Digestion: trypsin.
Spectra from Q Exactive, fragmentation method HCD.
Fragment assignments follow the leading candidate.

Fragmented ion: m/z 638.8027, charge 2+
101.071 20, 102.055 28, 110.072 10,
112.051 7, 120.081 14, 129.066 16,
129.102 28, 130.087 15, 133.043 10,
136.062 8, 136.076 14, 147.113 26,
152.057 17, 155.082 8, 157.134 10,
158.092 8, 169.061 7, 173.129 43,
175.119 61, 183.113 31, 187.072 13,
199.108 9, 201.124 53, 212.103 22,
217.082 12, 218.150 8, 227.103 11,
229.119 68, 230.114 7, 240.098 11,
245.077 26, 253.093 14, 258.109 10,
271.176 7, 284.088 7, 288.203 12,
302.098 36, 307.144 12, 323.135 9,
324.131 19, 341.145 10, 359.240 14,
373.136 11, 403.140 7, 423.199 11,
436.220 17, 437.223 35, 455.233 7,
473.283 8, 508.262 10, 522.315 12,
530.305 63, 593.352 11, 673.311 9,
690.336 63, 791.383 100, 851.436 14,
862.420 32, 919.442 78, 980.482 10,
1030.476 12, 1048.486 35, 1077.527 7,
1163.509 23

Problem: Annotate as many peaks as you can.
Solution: 175.119 y1+, 288.203 y2+, 359.240 y3+, 473.283 y4+, 530.305 y5+, 690.336 y6+, 791.383 y7+, 862.420 y8+, 919.442 y9+, 1048.486 y10+, 1163.509 y11+, 229.119 b2+, 158.092 y1-NH3+, 271.176 y2-NH3+, 673.311 y6-NH3+, 423.199 y8-NH3++, 1030.476 y10-H2O+, 201.124 a2+, 101.071 GA-CO internal, 129.066 GA internal, 169.061 EG-H2O internal, 187.072 EG internal, 212.103 GAT-H2O internal, 217.082 DE-CO internal, 230.114 GAT internal, 240.098 EGA-H2O internal, 245.077 DE internal, 258.109 EGA internal, 284.088 DEG-H2O internal, 302.098 DEG internal, 373.136 DEGA internal, 403.140 C(cam)GNA internal, 102.055 Imm-E, 133.043 Imm-C(cam)

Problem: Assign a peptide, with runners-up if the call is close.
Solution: {"LDEGATC(cam)GNAIR": 0.99}

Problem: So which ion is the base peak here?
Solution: m/z: 791.383 | Ion: y7+ | Description: the last 7 residues (TCGNAIR), charge 1+

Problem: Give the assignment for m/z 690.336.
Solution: The annotation at m/z 690.336 is y6+, which stands for the last 6 residues (CGNAIR), charge 1+.

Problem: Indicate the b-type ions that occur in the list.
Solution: b2.

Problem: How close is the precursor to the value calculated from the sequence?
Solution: Since the calculated m/z is 638.8012, the error works out to +2.4 ppm.